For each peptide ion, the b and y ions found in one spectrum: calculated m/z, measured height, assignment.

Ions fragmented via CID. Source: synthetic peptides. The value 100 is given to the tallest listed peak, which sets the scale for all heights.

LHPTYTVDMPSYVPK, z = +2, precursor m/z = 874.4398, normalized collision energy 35
251.150 = 7% "b2"
343.234 = 1% "y3"
612.314 = 3% "b5"
690.382 = 8% "y6"
703.326 = 1% "b12^2"
713.362 = 2% "b6"
749.368 = 37% "y13^2"
752.861 = 1% "b13^2"
801.387 = 2% "b14^2"
812.430 = 5% "b7"
817.898 = 3% "y14^2"
821.423 = 12% "y7"
927.457 = 8% "b8"
936.450 = 8% "y8"
1035.518 = 5% "y9"
1058.498 = 7% "b9"
1136.566 = 9% "y10"
1299.629 = 5% "y11"
1400.677 = 3% "y12"
1405.646 = 3% "b12"
1497.729 = 100% "y13"
1504.714 = 13% "b13"

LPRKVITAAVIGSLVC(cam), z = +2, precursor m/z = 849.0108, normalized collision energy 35
278.117 = 4% "y2"
391.201 = 2% "y3"
495.340 = 2% "b4"
525.345 = 2% "b10^2"
535.254 = 5% "y5"
581.887 = 6% "b11^2"
594.409 = 7% "b5"
610.398 = 4% "b12^2"
648.339 = 12% "y6"
653.914 = 20% "b13^2"
665.892 = 2% "y13^2"
707.493 = 11% "b6"
710.456 = 39% "b14^2"
743.942 = 4% "y14^2"
747.407 = 6% "y7"
759.990 = 100% "b15^2"
792.469 = 5% "y15^2"
808.540 = 7% "b7"
818.444 = 8% "y8"
879.577 = 8% "b8"
889.481 = 1% "y9"
950.615 = 15% "b9"
990.529 = 2% "y10"
1049.683 = 36% "b10"
1103.613 = 1% "y11"
1162.767 = 35% "b11"
1219.788 = 6% "b12"
1306.821 = 4% "b13"
1330.776 = 2% "y13"
1419.905 = 7% "b14"
1518.973 = 3% "b15"

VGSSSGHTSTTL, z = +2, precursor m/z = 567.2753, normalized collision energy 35
233.150 = 52% "y2"
244.129 = 17% "b3"
331.161 = 6% "b4"
334.197 = 19% "y3"
357.164 = 3% "b8^2"
358.682 = 3% "y7^2"
400.680 = 11% "b9^2"
418.193 = 4% "b5"
421.229 = 11% "y4"
445.714 = 11% "y9^2"
451.204 = 3% "b10^2"
475.215 = 69% "b6"
489.230 = 82% "y10^2"
501.728 = 100% "b11^2"
517.741 = 84% "y11^2"
522.277 = 35% "y5"
612.274 = 24% "b7"
659.336 = 4% "y6"
713.321 = 28% "b8"
716.357 = 37% "y7"
800.353 = 28% "b9"
803.389 = 36% "y8"
890.421 = 32% "y9"
901.401 = 70% "b10"
977.453 = 24% "y10"
1002.449 = 26% "b11"
1034.475 = 20% "y11"

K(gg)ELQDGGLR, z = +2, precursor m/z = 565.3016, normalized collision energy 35
175.119 = 3% "y1"
288.203 = 2% "y2"
345.224 = 4% "y3"
372.188 = 21% "b2"
402.246 = 55% "y4"
485.272 = 28% "b3"
517.273 = 33% "y5"
613.330 = 9% "b4"
645.331 = 42% "y6"
728.357 = 23% "b5"
758.416 = 100% "y7"
785.379 = 2% "b6"
842.400 = 2% "b7"
887.458 = 12% "y8"
955.484 = 5% "b8"

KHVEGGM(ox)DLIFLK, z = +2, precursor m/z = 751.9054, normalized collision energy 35
260.197 = 4% "y2"
266.161 = 2% "b2"
365.230 = 3% "b3"
378.179 = 1% "b7^2"
407.265 = 5% "y3"
476.762 = 4% "y8^2"
492.234 = 5% "b9^2"
494.272 = 3% "b4"
520.349 = 1% "y4"
548.776 = 4% "b10^2"
551.294 = 2% "b5"
608.315 = 4% "b6"
619.328 = 1% "y11^2"
622.311 = 11% "b11^2"
633.433 = 10% "y5"
678.853 = 16% "b12^2"
687.858 = 100% "y12^2"
870.377 = 5% "b8"
952.517 = 1% "y8"
983.461 = 2% "b9"
1009.539 = 10% "y9"
1096.546 = 7% "b10"
1138.581 = 12% "y10"
1237.650 = 9% "y11"
1243.614 = 7% "b11"
1356.698 = 8% "b12"
1374.709 = 2% "y12"

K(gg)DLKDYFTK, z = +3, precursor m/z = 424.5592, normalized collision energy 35
358.172 = 16% "b2"
395.229 = 1% "y3"
401.211 = 1% "y6^2"
457.753 = 100% "y7^2"
515.266 = 1% "y8^2"
558.292 = 2% "y4"
673.319 = 4% "y5"

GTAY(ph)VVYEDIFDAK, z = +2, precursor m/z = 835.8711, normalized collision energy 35
333.177 = 9% "y3"
473.143 = 5% "b4"
480.245 = 19% "y4"
572.212 = 13% "b5"
593.329 = 10% "y5"
599.803 = 3% "y10^2"
671.280 = 32% "b6"
708.356 = 63% "y6"
721.318 = 3% "y11^2"
756.837 = 10% "y12^2"
807.360 = 81% "y13^2"
837.399 = 1% "y7"
963.386 = 36% "b8"
1000.462 = 100% "y8"
1078.413 = 6% "b9"
1099.531 = 38% "y9"
1191.497 = 14% "b10"
1198.599 = 16% "y10"
1338.565 = 11% "b11"
1441.629 = 4% "y11"
1453.592 = 9% "b12"
1524.629 = 8% "b13"

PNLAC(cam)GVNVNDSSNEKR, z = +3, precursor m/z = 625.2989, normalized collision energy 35
212.103 = 16% "b2"
303.214 = 10% "y2"
317.169 = 2% "y5^2"
325.187 = 13% "b3"
360.685 = 11% "y6^2"
396.224 = 8% "b4"
418.199 = 3% "y7^2"
432.257 = 2% "y3"
475.220 = 6% "y8^2"
524.755 = 5% "y9^2"
546.299 = 4% "y4"
556.255 = 7% "b5"
581.776 = 14% "y10^2"
613.276 = 24% "b6"
633.331 = 5% "y5"
659.821 = 33% "y12^2"
712.345 = 9% "b7"
720.363 = 15% "y6"
739.836 = 56% "y13^2"
775.355 = 100% "y14^2"
826.388 = 9% "b8"
831.897 = 91% "y15^2"
835.390 = 11% "y7"
888.918 = 38% "y16^2"
925.456 = 4% "b9"
949.433 = 16% "y8"
1048.502 = 3% "y9"
1154.526 = 3% "b11"
1162.545 = 4% "y10"